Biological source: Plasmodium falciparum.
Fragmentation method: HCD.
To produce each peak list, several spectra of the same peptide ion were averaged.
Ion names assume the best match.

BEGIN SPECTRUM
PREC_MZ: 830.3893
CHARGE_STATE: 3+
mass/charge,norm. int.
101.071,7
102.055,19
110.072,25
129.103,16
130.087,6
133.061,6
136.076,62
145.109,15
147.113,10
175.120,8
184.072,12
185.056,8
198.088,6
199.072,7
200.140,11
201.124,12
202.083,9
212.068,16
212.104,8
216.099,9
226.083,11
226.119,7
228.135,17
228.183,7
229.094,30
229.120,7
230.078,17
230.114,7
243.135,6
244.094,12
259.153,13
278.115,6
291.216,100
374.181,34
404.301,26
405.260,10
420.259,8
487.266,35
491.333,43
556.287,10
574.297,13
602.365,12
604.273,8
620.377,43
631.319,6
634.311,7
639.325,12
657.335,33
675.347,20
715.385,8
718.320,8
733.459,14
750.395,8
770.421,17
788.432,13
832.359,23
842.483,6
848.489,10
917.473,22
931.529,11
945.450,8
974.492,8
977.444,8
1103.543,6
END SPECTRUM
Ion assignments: 291.22 -> y1; 404.30 -> y2; 491.33 -> y3; 620.38 -> y4; 733.46 -> y5; 848.49 -> y6; 259.15 -> b1; 374.18 -> b2; 487.27 -> b3; 574.30 -> b4; 675.35 -> b5; 788.43 -> b6; 917.47 -> b7; 974.49 -> b8; 1103.54 -> b9; 602.37 -> y4-H2O; 931.53 -> y7-H3PO4; 556.29 -> b4-H2O; 657.34 -> b5-H2O; 770.42 -> b6-H2O; 201.12 -> int IS; 216.10 -> int EN-CO; 226.08 -> int EN-H2O; 229.09 -> int NN; 229.12 -> int DI; 243.14 -> int IE; 244.09 -> int EN; 102.06 -> immonium E; 145.11 -> cleaved tag
Call: (itraq4)-NDISTIEGEENNT(ph)DIESIK(itraq4)
Confidence in the match: 99%
PTMs: an iTRAQ 4-plex tag on the N-terminus, phosphorylation on T13 and an iTRAQ 4-plex tag on K19; Elemental formula: C94[13C]6H166N25[15N]2O44P; Monoisotopic mass: 2488.1462 Da; Backbone bonds with an ion: 15 of 18